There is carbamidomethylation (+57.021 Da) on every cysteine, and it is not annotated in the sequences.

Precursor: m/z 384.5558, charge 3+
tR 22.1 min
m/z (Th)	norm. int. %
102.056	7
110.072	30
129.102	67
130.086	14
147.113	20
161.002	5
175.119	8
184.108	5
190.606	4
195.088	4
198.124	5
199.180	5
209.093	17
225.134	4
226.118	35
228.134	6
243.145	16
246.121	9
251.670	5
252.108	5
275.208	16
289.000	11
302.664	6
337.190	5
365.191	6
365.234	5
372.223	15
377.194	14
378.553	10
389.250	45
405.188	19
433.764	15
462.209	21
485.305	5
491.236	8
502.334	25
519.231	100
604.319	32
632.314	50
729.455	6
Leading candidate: EGVHGGLINKK (99%)
Mods: none; Theoretical neutral mass: 1150.6459 Da; Explained intensity: 74%; Bond coverage: 6 of 10; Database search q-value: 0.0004; Protein match: Profilin-1 (PFN1, P07737); Position in protein: 117-127; Stretches of unproven order: E1-V3, G5-L7
What each peak is: 102.056 a1, 110.072 imm H, 129.102 y1-H2O, 130.086 y1-NH3, 147.113 y1, 195.088 int HG, 228.134 int IN, 243.145 int NK, 251.670 y4^2+, 252.108 int HGG, 275.208 y2, 365.191 int HGGL, 365.234 y7^2+, 372.223 y3-NH3, 378.553 parent-H2O^3+, 389.250 y3, 405.188 b4-H2O, 433.764 y8^2+, 462.209 b5-H2O, 485.305 y4-NH3, 502.334 y4, 519.231 b6-H2O, 632.314 b7-H2O, 729.455 y7

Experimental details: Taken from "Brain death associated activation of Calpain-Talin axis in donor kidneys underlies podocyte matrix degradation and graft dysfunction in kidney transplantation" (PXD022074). The origin of the sample is Homo sapiens. Biopsies homogenised in RIPA with inhibitors; pools of five per outcome separated by SDS-PAGE, lanes cut into horizontal slices, in-gel reduction, alkylation and trypsin digestion; nano-UHPLC-MS/MS on Q Exactive HF, label-free. Sample details: run type: fraction series; material: kidney cortex biopsy, pooled; fraction: gel slice 23. Peptides were generated by digestion with trypsin. Data were collected on Q Exactive HF.